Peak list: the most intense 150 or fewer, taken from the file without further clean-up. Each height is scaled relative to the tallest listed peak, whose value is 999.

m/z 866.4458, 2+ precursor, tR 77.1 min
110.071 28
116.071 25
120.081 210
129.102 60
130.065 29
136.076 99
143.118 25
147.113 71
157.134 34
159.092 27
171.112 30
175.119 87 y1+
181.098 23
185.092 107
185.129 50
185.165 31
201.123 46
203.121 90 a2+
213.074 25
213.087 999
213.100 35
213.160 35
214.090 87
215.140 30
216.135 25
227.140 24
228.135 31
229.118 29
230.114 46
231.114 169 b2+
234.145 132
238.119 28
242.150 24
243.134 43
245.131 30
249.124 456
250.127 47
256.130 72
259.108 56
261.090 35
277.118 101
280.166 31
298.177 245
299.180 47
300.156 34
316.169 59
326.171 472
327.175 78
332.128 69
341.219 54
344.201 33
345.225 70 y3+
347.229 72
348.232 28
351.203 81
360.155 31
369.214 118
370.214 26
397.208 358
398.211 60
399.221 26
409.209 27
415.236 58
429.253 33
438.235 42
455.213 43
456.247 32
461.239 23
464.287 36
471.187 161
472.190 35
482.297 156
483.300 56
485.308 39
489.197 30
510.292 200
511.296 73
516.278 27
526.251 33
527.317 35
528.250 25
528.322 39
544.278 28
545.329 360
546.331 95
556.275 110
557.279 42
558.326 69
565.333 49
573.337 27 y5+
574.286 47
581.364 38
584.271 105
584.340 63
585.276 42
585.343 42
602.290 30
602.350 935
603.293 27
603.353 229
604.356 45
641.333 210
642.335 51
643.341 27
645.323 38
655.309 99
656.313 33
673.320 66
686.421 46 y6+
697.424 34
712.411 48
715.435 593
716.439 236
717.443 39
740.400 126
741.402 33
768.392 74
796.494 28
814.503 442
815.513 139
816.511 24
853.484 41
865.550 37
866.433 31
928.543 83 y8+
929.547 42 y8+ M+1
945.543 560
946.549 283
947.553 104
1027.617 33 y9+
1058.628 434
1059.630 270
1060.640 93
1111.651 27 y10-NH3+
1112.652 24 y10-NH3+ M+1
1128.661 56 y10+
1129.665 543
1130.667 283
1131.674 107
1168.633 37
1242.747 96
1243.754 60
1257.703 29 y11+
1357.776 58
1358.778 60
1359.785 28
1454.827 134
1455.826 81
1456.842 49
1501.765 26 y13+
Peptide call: MVDEETVLEILDGIR, 0.70 or other, 0.30
Observed mass: 1730.877 Da

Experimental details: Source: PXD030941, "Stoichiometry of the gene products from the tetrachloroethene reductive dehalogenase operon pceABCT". Source species: Dehalobacter restrictus. The proteins were cleaved with trypsin. Acquisition details: instrument Orbitrap Exploris 480, fragmentation HCD.